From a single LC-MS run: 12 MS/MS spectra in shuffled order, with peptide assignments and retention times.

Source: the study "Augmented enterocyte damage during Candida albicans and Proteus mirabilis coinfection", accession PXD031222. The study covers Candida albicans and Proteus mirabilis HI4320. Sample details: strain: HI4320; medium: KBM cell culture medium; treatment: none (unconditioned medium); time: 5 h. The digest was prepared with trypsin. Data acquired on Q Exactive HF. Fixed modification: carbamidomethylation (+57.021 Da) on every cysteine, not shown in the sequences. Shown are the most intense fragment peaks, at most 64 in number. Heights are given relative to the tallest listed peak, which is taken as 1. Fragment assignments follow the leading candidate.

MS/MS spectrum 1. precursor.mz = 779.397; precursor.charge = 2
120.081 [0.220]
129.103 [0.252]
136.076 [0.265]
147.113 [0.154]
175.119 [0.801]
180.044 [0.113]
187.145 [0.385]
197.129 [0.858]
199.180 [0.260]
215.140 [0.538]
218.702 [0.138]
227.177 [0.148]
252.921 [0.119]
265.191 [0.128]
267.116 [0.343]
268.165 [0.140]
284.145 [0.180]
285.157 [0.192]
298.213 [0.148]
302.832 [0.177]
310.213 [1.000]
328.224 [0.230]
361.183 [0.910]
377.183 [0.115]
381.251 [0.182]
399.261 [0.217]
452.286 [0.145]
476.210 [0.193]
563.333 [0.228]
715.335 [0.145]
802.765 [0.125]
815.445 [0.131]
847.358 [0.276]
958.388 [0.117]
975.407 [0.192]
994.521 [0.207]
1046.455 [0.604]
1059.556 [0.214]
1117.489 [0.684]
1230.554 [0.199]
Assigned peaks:
y1 +R 175.119
y3 +GE 361.183
y4 +D 476.210
y7 +NQE 847.358
y8 +Q 975.407
y9 +A 1046.455
y10 +A 1117.489
b2 +IT 215.140
b3 +L 328.224
y8-NH3 958.388
b2-H2O 197.129
b3-H2O 310.213
a2 187.145
int. LI-CO 199.180
int. LI 227.177
int. LIA 298.213
int. TLIA 399.261
Top candidate: ITLIAAQNQEDGER
Conf.: very high, 99%
RT (min): 48.2

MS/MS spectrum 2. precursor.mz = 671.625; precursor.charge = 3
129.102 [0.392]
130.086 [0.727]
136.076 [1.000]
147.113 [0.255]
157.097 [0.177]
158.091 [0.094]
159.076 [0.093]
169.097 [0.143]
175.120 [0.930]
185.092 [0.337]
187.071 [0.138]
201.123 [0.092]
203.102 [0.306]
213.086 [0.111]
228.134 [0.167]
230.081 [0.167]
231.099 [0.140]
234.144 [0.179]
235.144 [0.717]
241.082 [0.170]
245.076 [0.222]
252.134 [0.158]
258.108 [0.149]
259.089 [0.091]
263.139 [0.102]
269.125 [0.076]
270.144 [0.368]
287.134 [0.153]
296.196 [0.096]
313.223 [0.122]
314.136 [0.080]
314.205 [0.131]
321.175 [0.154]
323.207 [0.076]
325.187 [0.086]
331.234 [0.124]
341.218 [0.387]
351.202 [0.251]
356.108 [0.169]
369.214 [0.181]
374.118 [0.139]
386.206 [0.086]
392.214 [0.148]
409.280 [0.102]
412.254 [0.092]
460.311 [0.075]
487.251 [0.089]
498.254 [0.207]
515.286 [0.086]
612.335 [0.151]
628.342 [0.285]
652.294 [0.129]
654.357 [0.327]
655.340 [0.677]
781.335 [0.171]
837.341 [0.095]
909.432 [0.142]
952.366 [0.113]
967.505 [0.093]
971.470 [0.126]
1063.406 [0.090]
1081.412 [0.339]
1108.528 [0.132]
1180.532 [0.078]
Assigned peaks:
y1 +K 147.113
y2 +S 234.144
y3 +S 321.175
y4 +A 392.214
y6 +ME 652.294
y7 +E 781.335
y8 +K 909.432
y10 +AQ 1108.528
b2 +TT 203.102
y1-H2O 129.102
y1-NH3 130.086
b2-H2O 185.092
b3-H2O 314.136
int. EED-H2O 356.108
int. EED 374.118
Top candidate: TTEEDEEAAQKEMEASSK
Conf.: very high, 99%
RT (min): 29.6

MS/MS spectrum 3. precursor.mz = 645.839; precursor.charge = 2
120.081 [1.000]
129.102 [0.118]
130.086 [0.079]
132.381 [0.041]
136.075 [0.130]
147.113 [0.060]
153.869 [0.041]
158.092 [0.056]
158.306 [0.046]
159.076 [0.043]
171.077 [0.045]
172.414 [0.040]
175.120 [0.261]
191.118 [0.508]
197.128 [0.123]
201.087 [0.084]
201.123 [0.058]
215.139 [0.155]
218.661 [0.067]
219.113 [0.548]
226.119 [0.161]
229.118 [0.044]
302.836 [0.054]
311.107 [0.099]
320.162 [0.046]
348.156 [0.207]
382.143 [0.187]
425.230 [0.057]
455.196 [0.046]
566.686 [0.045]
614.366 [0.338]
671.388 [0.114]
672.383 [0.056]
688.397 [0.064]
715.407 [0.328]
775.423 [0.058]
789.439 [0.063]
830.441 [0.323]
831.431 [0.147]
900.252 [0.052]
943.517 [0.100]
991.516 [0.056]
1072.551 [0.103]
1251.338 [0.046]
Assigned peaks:
y1 +R 175.120
y5 614.366
y6 +T 715.407
y7 +D 830.441
y8 +I 943.517
y9 +E 1072.551
b2 +FA 219.113
b3 +E 348.156
y1-NH3 158.092
a2 191.118
a3 320.162
int. LT-H2O 197.128
int. AE 201.087
int. ID-CO 201.123
int. LT 215.139
int. PQ 226.119
int. ID 229.118
imm. F 120.081
Top candidate: FAEIDTPQLTR
Conf.: very high, 99%
RT (min): 72.3

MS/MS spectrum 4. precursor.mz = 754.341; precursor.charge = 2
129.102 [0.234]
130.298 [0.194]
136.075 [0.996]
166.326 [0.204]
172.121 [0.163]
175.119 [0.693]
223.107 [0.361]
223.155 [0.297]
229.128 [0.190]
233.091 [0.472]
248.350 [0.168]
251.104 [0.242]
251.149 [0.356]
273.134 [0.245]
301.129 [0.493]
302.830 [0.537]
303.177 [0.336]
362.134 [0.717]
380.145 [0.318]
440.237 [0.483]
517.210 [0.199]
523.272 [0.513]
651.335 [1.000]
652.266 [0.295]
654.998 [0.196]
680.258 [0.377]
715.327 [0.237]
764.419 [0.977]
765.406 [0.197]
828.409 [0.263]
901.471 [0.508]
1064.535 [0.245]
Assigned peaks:
y1 +R 175.119
y2 +Q 303.177
y3 +H 440.237
y5 +QM(ox) 715.327
y6 +I 828.409
b2 +YS 251.104
b3 +E 380.145
b5 +YH 680.258
y4-CH4SO 523.272
y5-CH4SO 651.335
y6-CH4SO 764.419
y7-CH4SO 901.471
y8-CH4SO 1064.535
b2-H2O 233.091
b3-H2O 362.134
a2 223.107
int. HI-CO 223.155
int. HI 251.149
int. YH-CO 273.134
int. YH 301.129
imm. Y 136.075
Top candidate: YSEYHIQM(ox)HQR
Conf.: very high, 99%
RT (min): 19.1

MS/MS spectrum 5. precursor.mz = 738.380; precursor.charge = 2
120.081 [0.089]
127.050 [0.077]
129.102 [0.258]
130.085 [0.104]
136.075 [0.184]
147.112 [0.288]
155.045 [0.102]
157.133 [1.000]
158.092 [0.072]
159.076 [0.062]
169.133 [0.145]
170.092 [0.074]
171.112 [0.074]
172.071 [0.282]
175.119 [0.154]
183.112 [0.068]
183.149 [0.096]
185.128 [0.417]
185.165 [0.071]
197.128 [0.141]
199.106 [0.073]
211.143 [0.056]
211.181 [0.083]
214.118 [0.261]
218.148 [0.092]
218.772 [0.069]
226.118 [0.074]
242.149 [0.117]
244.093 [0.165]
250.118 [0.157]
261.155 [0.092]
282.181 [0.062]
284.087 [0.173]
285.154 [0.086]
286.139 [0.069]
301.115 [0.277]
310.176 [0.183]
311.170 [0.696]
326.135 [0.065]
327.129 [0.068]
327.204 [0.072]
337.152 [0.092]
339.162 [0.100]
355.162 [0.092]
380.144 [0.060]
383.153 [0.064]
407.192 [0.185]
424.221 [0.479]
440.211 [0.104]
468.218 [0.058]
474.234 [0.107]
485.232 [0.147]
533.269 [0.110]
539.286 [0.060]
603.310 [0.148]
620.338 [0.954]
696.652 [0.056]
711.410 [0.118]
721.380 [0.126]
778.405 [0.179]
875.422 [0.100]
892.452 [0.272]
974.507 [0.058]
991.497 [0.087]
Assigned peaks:
y1 +K 147.112
y2 +Y 310.176
y3 +N 424.221
y5 +PV 620.338
y6 +T 721.380
y7 +G 778.405
y8 +N 892.452
b2 +AL 185.128
b3 +G 242.149
b5 +NE 485.232
y1-H2O 129.102
y1-NH3 130.085
y3-NH3 407.192
y5-NH3 603.310
y8-NH3 875.422
b4-NH3 339.162
a2 157.133
int. GT 159.076
int. PV-CO 169.133
int. LG 171.112
int. GN 172.071
int. PV 197.128
int. TP 199.106
int. VN 214.118
int. NE 244.093
int. LGN 285.154
int. GNE 301.115
int. PVN 311.170
int. PVNY 474.234
imm. Y 136.075
Top candidate: ALGNEVNGTPVNYK
Conf.: very high, 99%
RT (min): 41.6

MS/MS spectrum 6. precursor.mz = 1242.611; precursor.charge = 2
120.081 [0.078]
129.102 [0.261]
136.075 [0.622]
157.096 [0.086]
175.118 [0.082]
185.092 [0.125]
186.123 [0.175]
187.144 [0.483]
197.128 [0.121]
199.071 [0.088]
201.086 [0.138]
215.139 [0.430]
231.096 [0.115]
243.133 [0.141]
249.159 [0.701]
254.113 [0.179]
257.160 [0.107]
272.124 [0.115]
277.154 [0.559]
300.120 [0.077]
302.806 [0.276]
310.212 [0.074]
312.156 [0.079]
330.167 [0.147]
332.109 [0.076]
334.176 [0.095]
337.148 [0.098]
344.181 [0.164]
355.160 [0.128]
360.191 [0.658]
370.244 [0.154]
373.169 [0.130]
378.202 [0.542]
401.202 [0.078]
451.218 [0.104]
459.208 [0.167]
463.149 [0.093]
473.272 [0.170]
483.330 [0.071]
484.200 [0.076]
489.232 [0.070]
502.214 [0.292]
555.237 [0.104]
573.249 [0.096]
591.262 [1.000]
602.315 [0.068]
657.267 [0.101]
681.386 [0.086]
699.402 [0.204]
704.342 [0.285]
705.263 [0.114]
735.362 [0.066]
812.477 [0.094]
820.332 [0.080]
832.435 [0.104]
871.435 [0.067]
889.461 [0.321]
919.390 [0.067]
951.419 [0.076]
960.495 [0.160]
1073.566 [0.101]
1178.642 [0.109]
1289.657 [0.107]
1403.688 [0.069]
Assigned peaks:
y6 591.262
y7 +L 704.342
y8 +K 832.435
y9 +G 889.461
y10 +A 960.495
y11 +L 1073.566
y13 +SE 1289.657
b2 +YI 277.154
b3 +T 378.202
b6 +IED 735.362
b8 +SE 951.419
y2-H2O 201.086
y6-H2O 573.249
y9-H2O 871.435
b3-H2O 360.191
b4-H2O 473.272
b5-H2O 602.315
a2 249.159
int. PS-CO 157.096
int. PS 185.092
int. GK 186.123
int. IT-CO 187.144
int. IT-H2O 197.128
int. IT 215.139
int. TE 231.096
int. IE 243.133
int. PSS-H2O 254.113
int. AGK 257.160
int. PSS 272.124
int. LSE-H2O 312.156
int. LSE 330.167
int. EDS 332.109
int. TIE 344.181
int. LAGK 370.244
int. PSST 373.169
int. SELA 401.202
int. TIED 459.208
int. DSEM 463.149
int. PSSTE 502.214
imm. Y 136.075
Top candidate: YITIEDSEMLSELAGKLPSSTEA
Conf.: very high, 99%
RT (min): 160.5

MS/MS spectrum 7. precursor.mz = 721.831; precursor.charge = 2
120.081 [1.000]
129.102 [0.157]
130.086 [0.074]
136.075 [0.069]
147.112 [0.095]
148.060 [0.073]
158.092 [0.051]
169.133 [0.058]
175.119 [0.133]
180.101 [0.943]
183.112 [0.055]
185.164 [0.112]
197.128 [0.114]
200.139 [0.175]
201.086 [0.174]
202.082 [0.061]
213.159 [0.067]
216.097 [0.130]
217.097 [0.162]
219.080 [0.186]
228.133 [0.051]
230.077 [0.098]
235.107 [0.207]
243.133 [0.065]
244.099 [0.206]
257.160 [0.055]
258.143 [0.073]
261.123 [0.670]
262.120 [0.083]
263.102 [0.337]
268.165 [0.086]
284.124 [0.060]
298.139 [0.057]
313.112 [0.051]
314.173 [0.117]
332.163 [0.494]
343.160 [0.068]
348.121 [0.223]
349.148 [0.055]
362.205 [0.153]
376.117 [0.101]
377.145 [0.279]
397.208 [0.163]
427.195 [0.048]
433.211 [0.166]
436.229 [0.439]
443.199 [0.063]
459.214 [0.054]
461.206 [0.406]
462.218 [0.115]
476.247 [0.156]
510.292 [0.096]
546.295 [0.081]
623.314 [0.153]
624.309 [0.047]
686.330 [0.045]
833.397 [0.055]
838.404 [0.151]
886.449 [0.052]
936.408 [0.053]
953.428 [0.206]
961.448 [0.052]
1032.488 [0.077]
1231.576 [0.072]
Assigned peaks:
y1 +K 147.112
y3 +SQ 362.205
y4 +N 476.247
y5 +F 623.314
y7 +SQ 838.404
y8 +D 953.428
b2 +FD 263.102
b3 +N 377.145
y1-H2O 129.102
y1-NH3 130.086
y2-H2O 257.160
y2-NH3 258.143
y8-NH3 936.408
a2 235.107
a3 349.148
int. DNI 343.160
imm. F 120.081
Top candidate: FDNIDSQFNSQK
Conf.: very high, 99%
RT (min): 45.9

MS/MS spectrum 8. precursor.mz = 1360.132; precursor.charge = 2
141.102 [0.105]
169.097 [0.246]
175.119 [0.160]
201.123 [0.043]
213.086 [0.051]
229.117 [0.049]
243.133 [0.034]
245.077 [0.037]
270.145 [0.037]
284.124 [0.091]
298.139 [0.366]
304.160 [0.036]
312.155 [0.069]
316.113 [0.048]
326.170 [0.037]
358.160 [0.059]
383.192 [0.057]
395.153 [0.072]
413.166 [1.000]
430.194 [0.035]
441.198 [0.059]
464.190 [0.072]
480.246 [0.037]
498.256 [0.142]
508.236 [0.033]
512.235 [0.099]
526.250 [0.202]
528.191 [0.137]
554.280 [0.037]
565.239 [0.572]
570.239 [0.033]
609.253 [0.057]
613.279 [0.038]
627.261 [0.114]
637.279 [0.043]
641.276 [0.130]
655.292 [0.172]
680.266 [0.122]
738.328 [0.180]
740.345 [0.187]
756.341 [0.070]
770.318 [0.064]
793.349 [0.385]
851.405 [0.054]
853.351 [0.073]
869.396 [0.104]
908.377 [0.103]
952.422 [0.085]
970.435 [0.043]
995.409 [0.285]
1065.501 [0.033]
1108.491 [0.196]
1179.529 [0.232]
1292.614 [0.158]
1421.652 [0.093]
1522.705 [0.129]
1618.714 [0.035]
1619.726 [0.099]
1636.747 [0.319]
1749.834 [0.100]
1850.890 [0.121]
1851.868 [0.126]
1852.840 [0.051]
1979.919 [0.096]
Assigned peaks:
y1 +R 175.119
y2 +E 304.160
y3 +C 464.190
y4 +T 565.239
y5 +D 680.266
y6 +L 793.349
y7 +D 908.377
y8 +S 995.409
y9 +L 1108.491
y10 +A 1179.529
y11 +L 1292.614
y12 +E 1421.652
y13 +T 1522.705
y14 +N 1636.747
y15 +I 1749.834
y16 +T 1850.890
y17 +E 1979.919
b3 +VDP 312.155
b4 +A 383.192
b5 +E 512.235
b6 +D 627.261
b7 +I 740.345
b8 +E 869.396
b9 +T 970.435
y14-NH3 1619.726
b6-H2O 609.253
b9-H2O 952.422
b10-H2O 1065.501
int. PA-CO 141.102
int. PA 169.097
int. LS 201.123
int. DP 213.086
int. DI 229.117
int. IE 243.133
int. ED 245.077
int. DPA 284.124
int. PAE 298.139
int. AED 316.113
int. EDI 358.160
int. DPAE 413.166
int. PAEDI 526.250
int. PAEDIE 655.292
Top candidate: VDPAEDIETINTELALSDLDTCER
Conf.: very high, 99%
RT (min): 160.6

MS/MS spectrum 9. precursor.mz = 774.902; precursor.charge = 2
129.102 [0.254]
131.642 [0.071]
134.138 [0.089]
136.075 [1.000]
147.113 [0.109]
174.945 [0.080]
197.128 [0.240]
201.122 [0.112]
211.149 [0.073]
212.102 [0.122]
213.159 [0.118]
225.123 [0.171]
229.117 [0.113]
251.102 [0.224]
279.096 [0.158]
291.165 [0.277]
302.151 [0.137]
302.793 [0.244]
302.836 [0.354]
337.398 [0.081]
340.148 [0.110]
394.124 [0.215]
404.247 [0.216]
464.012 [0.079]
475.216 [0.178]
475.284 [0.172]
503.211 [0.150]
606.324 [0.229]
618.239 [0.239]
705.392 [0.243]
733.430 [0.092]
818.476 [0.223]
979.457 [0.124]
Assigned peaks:
y1 +K 147.113
y3 +GS 291.165
y4 +L 404.247
y5 +A 475.284
y6 +M 606.324
y7 +V 705.392
y8 +L 818.476
b2 +(pyro)-QL 225.123
b3 +D 340.148
b4 +Y 503.211
b5 +D 618.239
y1-H2O 129.102
a2 197.128
a4 475.216
int. LD-CO 201.122
int. LV 213.159
int. LD 229.117
int. DY-CO 251.102
int. DY 279.096
int. VMA 302.151
int. DYD 394.124
imm. Y 136.075
Top candidate: (pyro)-QLDYDILVMALGSK
Conf.: very high, 99%
RT (min): 182.1

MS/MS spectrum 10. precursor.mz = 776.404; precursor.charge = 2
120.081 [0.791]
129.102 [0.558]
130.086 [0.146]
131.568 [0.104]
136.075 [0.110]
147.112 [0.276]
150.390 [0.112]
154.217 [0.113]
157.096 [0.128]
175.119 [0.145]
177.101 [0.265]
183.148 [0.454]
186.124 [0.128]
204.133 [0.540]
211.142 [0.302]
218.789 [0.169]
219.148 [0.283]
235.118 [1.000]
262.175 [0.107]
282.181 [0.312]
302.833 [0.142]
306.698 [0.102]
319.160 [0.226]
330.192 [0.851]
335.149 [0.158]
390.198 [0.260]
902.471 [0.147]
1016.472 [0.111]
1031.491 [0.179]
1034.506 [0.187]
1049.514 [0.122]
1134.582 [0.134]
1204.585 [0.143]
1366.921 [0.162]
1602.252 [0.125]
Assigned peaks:
y1 +K 147.112
y2 +G 204.133
y3 +D 319.160
y4 +A 390.198
y10 1034.506
y12 +AV 1204.585
b2 +HP 235.118
b10 1049.514
y1-H2O 129.102
y1-NH3 130.086
y2-H2O 186.124
y10-H2O 1016.472
b3-H2O 330.192
b9-H2O 902.471
int. PL-CO 183.148
int. PL 211.142
int. PLA 282.181
Top candidate: HPLAVSSLDELADGK
Conf.: very high, 99%
RT (min): 76.3

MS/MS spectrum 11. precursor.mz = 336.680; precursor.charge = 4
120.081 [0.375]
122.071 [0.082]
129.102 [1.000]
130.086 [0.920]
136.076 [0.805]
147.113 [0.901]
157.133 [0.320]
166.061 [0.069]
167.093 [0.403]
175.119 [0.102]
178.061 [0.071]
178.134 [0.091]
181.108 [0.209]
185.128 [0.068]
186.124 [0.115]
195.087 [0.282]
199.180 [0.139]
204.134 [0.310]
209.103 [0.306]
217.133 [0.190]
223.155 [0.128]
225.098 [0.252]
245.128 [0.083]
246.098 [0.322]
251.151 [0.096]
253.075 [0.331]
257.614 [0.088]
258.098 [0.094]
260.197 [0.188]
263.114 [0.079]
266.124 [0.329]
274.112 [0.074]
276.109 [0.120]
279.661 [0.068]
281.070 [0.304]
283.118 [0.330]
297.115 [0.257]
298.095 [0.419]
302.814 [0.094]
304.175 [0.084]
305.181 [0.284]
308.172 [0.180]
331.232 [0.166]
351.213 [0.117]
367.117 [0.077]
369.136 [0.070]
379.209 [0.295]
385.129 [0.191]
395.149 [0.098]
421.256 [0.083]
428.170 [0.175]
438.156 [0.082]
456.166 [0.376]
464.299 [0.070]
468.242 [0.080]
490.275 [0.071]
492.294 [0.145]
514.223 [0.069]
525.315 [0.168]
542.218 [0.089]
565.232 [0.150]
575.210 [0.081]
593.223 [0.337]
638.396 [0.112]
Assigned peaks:
y1 +K 147.113
y2 +I 260.197
y3 +A 331.232
y5 +GH 525.315
y6 +L 638.396
b2 +HS 225.098
b3 +C 385.129
b4 +A 456.166
b5 +H 593.223
b5(2+) 297.115
y1-H2O 129.102
y1-NH3 130.086
b3-H2O 367.117
b4-H2O 438.156
b5-H2O 575.210
a4 428.170
a5 565.232
int. GHA 266.124
int. LGH 308.172
int. CAH 369.136
int. LGHA 379.209
int. HLLG 421.256
Top candidate: HSCAHLLGHAIK
Conf.: very high, 99%
Probably co-isolated: CHPFYTGK, 3+, precursor 337.16. Ions: y2 204.134, b2 298.095, y3 305.181, b3 395.149, y4 468.242, b4 542.218
RT (min): 20.2

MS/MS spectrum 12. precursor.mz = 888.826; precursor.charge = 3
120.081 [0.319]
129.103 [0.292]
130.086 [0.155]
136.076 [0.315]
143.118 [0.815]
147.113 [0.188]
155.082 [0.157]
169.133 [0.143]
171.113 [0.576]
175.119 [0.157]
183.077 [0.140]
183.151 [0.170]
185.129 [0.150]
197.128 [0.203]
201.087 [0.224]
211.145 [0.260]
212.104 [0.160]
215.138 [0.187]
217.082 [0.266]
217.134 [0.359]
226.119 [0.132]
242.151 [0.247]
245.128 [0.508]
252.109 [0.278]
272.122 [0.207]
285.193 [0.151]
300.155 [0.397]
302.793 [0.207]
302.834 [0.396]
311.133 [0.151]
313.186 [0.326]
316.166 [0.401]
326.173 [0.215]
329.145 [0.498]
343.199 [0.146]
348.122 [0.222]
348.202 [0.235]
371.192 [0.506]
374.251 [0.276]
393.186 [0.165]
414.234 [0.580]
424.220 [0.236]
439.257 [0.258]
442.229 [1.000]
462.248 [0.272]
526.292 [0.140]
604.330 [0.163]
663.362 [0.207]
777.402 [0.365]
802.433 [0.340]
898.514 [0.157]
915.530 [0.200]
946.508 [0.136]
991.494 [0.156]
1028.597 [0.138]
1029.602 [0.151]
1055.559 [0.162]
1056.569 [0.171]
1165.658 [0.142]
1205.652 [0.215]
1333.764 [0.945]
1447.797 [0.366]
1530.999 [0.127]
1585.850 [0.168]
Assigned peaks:
y1 +K 147.113
y3 +AR 374.251
y7 802.433
y8 +I 915.530
y9 +L 1028.597
y10 +H 1165.658
y12 +PA 1333.764
y13 +N 1447.797
b2 +GI 171.113
b3 +E 300.155
b4 +A 371.192
b5 +A 442.229
y1-H2O 129.103
y1-NH3 130.086
b5-H2O 424.220
a2 143.118
a4 343.199
a5 414.234
int. EAA 272.122
int. PFA 316.166
int. PLH 348.202
int. PLHN 462.248
int. PFAPLH 663.362
imm. F 120.081
y9+i 1029.602
Top candidate: GIEAAIPFAPLHNPAHLIGIEEARK
Conf.: very high, 99%
RT (min): 138.2